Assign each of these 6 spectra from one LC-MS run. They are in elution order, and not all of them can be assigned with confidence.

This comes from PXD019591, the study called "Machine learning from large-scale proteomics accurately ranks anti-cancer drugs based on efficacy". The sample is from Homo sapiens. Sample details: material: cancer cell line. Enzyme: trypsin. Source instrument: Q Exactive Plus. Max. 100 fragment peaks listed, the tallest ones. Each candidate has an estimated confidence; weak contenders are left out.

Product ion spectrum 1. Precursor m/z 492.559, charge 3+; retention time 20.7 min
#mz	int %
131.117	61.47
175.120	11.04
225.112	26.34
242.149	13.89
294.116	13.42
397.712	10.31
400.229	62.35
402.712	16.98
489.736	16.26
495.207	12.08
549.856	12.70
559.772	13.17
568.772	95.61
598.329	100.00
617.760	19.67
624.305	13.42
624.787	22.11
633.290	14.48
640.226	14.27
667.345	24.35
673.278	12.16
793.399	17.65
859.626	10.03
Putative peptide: LQSASSHS(+79.97)PTPQR 90%
Formula: C57H95N20O24P
Monoisotopic mass: 1474.6566 Da
What each peak is: 175.120 is y1, 242.149 is b2, 400.229 is y3, 402.712 is y7-98^2+, 489.736 is b10-98^2+, 495.207 is y8^2+, 568.772 is y11-98^2+, 598.329 is y5, 617.760 is y11^2+, 667.345 is y6-98, 673.278 is y12-17^2+

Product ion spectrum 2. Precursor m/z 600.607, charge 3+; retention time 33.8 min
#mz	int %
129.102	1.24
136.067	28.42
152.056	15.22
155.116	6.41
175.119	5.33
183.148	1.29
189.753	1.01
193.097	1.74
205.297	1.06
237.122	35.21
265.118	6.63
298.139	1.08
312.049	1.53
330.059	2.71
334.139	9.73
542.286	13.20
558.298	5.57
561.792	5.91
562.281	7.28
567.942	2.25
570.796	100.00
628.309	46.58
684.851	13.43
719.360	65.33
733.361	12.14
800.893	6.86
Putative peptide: TYS(+79.97)IDGPNASRPQSAR 99%
Formula: C71H115N24O29P
Monoisotopic mass: 1798.7999 Da
What each peak is: 175.119 is y1, 237.122 is a2, 265.118 is b2, 334.139 is b3-98, 542.286 is y10^2+, 558.298 is y5, 561.792 is y11-18^2+, 562.281 is y11-17^2+, 567.942 is parent-98^3+, 570.796 is y11^2+, 628.309 is y12^2+, 684.851 is y13^2+, 719.360 is y14-98^2+, 800.893 is y15-98^2+

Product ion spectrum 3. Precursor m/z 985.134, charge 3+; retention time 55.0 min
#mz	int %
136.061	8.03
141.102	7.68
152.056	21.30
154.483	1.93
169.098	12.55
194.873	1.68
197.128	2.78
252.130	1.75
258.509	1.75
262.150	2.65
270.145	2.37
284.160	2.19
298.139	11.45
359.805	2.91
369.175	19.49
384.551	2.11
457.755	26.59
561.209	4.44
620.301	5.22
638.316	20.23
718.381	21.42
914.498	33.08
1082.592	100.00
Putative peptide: PAEAPTAPS(+79.97)PAQTLENSEPAPVSQLQSR 65% / PAEAPTAPSPAQTLENS(+79.97)EPAPVSQLQSR 15% / PAEAPTAPSPAQT(+79.97)LENSEPAPVSQLQSR 10%
The peaks do not settle the modification site.
What each peak is under the best match: 141.102 is a2, 169.098 is b2, 197.128 is int(PV), 262.150 is y2, 270.145 is a3, 284.160 is int(PVS), 298.139 is b3, 369.175 is b4, 457.755 is y8^2+, 561.209 is int(PS(+79.97)PAQ), 620.301 is b7-18, 638.316 is b7, 718.381 is y6, 914.498 is y8, 1082.592 is y10

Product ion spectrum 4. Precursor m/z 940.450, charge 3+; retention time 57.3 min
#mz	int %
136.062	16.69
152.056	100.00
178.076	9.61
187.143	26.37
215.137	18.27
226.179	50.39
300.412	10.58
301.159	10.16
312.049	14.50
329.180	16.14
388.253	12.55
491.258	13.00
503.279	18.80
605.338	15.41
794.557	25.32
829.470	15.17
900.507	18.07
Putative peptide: TINPTIAEGPS(+79.97)PTSEGASEANLVDLQK 35% / TINPTIAEGPSPTS(+79.97)EGASEANLVDLQK 10% / TINPTIAEGPSPTSEGAS(+79.97)EANLVDLQK 10% / other 45%
The peaks do not settle the modification site.
What each peak is under the best match: 187.143 is a2, 215.137 is b2, 329.180 is b3, 388.253 is y3, 503.279 is y4, 829.470 is y7, 900.507 is y8

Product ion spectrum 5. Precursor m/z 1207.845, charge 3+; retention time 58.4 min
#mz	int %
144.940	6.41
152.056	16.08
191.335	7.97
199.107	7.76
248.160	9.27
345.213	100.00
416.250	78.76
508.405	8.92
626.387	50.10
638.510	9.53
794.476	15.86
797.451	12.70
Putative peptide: YM(+15.99)AENPTAGVVQEEEEDNLEYDS(+79.97)DGNPIAPTK 35% / YM(+15.99)AENPT(+79.97)AGVVQEEEEDNLEYDSDGNPIAPTK 10% / YM(+15.99)AENPTAGVVQEEEEDNLEY(+79.97)DSDGNPIAPTK 10% / other 45%
The peaks do not settle the modification site.
What each peak is under the best match: 199.107 is int(PT), 248.160 is y2, 345.213 is y3, 416.250 is y4, 626.387 is y6, 797.451 is y8

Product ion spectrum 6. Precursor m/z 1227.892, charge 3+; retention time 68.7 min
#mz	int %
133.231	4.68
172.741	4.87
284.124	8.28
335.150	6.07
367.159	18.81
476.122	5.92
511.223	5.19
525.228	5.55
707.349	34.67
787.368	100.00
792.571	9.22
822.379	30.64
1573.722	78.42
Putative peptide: none found